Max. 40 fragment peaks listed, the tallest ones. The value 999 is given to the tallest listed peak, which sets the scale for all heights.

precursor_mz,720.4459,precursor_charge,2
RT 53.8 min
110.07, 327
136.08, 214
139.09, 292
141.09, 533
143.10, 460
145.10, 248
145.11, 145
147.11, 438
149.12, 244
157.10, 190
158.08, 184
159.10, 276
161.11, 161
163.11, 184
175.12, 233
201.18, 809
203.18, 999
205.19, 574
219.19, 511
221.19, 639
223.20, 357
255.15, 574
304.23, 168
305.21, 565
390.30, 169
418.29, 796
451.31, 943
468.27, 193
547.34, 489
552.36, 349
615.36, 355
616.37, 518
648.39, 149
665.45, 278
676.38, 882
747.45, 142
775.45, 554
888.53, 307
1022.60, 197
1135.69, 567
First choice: (itraq8)-LEEVLTK(itraq8)
Reliability: 99%
Next best: none
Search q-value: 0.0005
Explained peaks:
390.30	a1
418.29	b1
451.31	y1
547.34	b2
552.36	y2
648.39	a3
665.45	y3
676.38	b3
747.45	a4
775.45	b4
888.53	b5
1022.60	y6

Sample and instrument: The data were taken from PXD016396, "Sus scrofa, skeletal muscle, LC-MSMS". Species: Sus scrofa domesticus. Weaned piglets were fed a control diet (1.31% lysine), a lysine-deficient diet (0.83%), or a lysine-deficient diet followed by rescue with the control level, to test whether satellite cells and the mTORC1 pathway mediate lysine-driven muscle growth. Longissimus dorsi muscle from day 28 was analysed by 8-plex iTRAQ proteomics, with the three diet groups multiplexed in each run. Digested with trypsin. Spectra from Orbitrap Fusion, fragmentation method HCD.